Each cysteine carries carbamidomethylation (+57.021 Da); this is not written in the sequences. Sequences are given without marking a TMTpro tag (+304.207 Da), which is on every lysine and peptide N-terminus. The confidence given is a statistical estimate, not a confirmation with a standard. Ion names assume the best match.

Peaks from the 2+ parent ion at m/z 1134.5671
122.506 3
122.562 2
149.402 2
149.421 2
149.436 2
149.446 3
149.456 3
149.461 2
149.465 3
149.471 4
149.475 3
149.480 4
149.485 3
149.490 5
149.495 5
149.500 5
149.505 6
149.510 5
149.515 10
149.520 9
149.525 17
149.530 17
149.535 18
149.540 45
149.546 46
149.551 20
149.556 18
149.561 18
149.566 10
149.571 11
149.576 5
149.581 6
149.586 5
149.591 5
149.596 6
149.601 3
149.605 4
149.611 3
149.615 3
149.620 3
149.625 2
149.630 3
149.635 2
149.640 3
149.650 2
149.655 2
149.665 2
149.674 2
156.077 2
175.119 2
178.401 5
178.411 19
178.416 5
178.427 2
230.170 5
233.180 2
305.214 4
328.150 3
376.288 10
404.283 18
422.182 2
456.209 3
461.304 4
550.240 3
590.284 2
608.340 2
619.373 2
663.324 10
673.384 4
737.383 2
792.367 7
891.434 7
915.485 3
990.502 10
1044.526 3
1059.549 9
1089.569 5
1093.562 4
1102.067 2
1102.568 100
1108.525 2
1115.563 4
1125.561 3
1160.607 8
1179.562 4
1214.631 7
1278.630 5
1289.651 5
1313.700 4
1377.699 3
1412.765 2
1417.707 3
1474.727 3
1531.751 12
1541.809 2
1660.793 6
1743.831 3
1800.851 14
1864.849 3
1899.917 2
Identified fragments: 175.119 = y1+ +R | 422.182 = y3+ +CS | 550.240 = y4+ +Q | 663.324 = y5+ +L | 792.367 = y6+ +E | 891.434 = y7+ +V | 990.502 = y8+ +V | 1089.569 = y9+ +V | 1160.607 = y10+ +A | 1289.651 = y11+ +E | 1417.707 = y12+ +Q | 1474.727 = y13+ +G | 1531.751 = y14+ +G | 1660.793 = y15+ +E | 1864.849 = y17+ +GM[Oxidation] | 404.283 = b1+ +V | 461.304 = b2+ +G | 608.340 = b3+ +M[Oxidation] | 737.383 = b4+ +E | 1108.525 = b8+ | 1179.562 = b9+ +A | 1278.630 = b10+ +V | 1377.699 = b11+ +V | 1743.831 = y16-CH4SO+ | 1800.851 = y17-CH4SO+ | 673.384 = b4-CH4SO+ | 915.485 = b7-CH4SO+ | 1044.526 = b8-CH4SO+ | 1115.563 = b9-CH4SO+ | 1214.631 = b10-CH4SO+ | 1313.700 = b11-CH4SO+ | 1412.765 = b12-CH4SO+ | 1541.809 = b13-CH4SO+ | 376.288 = a1+ | 1102.568 = precursor-CH4SO++ | 1125.561 = precursor-H2O++ | 305.214 = intact tag
Best hit: VGM[Oxidation]EGGQEAVVVELQCSR (99%)
Mods: oxidation on M3; Elemental formula: C87[13C]7H159N25[15N]2O33S2; Share of listed intensity explained: 40%; Cleavages seen: 16 of 17; Protein: Protein mono-ADP-ribosyltransferase PARP4 (PARP4, Q9UKK3); Measured neutral mass: 2267.120 Da; Stretches of unproven order: C16-S17

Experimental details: Species sampled: Homo sapiens. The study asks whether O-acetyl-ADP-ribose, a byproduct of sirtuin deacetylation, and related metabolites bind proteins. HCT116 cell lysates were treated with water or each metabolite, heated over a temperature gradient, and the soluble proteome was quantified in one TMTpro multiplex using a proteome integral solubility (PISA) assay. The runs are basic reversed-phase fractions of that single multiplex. Sample conditions: strain: HCT116; material: cell lysate; extract: soluble fraction after 48-58 °C heat gradient; multiplexed treatments: water control, O-acetyl-ADP-ribose, ADP-ribose, nicotinamide, NAD, AMP (1 mM each). Cleaved with trypsin. Instrument = Orbitrap Fusion Lumos; fragmentation = HCD.